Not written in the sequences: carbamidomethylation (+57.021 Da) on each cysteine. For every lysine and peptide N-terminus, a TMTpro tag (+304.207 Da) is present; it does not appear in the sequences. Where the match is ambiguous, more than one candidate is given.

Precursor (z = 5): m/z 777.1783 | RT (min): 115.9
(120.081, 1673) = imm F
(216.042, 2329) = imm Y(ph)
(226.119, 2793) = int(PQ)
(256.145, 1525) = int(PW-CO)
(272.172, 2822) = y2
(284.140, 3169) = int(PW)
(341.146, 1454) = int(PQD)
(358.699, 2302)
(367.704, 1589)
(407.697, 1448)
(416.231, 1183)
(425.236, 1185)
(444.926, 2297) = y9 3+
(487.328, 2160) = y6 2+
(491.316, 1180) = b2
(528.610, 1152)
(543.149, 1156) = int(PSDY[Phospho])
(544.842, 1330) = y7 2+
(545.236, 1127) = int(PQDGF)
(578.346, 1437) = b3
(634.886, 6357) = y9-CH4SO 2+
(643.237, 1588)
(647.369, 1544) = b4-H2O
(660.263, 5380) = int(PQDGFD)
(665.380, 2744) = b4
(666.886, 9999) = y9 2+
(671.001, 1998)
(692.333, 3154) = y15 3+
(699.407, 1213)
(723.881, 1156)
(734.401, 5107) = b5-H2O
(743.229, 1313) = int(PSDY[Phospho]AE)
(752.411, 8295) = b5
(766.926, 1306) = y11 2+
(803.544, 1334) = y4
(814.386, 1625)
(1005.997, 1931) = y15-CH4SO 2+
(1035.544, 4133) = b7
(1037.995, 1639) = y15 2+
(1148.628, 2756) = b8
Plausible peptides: {"SVSSSPWLPQDGFDPSDY[Phospho]AEPM[Oxidation]DAVVKPR": 0.80, "SVSSSPWLPQDGFDPS[Phospho]DYAEPM[Oxidation]DAVVKPR": 0.05}
Localization is not certain.
From protein: Rho GTPase-activating protein 35 (ARHGAP35, Q9NRY4)
Position in protein: 1070-1098
Protein's organism: Homo sapiens
Measured neutral mass: 3880.855 Da

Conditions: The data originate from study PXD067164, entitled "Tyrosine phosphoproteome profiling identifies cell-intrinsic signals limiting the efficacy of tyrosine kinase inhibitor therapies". Sample organism: Homo sapiens. Sample details: material: cultured cancer cells; medium: RPMI-1640 with 10% FBS; extract: phosphotyrosine peptide immunoprecipitation then Fe-NTA enrichment. The peptides come from proteins digested with trypsin. How were the spectra acquired? On Orbitrap Exploris 480, using HCD.